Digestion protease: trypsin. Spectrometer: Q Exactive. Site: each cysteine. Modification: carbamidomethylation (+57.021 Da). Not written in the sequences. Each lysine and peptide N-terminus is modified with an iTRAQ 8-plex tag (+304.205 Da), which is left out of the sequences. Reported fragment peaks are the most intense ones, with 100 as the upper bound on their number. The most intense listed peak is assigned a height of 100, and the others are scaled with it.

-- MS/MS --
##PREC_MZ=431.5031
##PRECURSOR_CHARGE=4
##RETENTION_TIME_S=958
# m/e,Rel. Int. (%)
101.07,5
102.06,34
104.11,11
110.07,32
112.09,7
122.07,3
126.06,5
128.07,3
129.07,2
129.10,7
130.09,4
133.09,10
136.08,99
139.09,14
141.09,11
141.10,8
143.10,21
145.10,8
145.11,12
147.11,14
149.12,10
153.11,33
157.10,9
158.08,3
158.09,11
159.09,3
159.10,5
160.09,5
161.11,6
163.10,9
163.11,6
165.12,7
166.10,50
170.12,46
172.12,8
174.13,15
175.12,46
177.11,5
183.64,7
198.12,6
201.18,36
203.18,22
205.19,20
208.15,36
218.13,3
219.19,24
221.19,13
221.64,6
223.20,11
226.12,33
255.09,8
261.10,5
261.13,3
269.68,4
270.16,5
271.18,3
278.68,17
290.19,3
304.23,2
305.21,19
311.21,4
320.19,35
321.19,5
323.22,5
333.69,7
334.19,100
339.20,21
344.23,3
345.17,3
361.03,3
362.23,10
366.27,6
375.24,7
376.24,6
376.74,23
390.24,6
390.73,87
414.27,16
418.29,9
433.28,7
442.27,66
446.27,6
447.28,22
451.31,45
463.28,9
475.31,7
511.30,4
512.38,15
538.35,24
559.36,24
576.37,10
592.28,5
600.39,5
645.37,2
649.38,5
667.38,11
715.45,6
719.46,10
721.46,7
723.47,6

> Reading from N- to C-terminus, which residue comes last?
Lysine, K.

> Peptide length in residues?
Its length is 9 residues.

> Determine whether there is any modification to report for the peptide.
No, nothing to report.

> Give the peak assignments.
[(451.31, "y1 +K"), (538.35, "y2 +S"), (269.68, "y2++"), (442.27, "b1 +H"), (221.64, "b1++"), (270.16, "b2++ +P"), (667.38, "b3 +Q"), (334.19, "b3++"), (390.73, "b4++ +L"), (447.28, "b5++ +L"), (649.38, "y3-H2O"), (414.27, "a1"), (339.20, "int. PQL"), (390.24, "int. LLY"), (101.07, "imm Q"), (102.06, "imm E"), (110.07, "imm H"), (136.08, "imm Y"), (305.21, "intact tag")]

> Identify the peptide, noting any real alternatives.
HPQLLYESK (confidence 0.99)

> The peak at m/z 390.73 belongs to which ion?
The signal at m/z 390.73 corresponds to b4++, namely the first 4 residues (HPQL), charge 2+.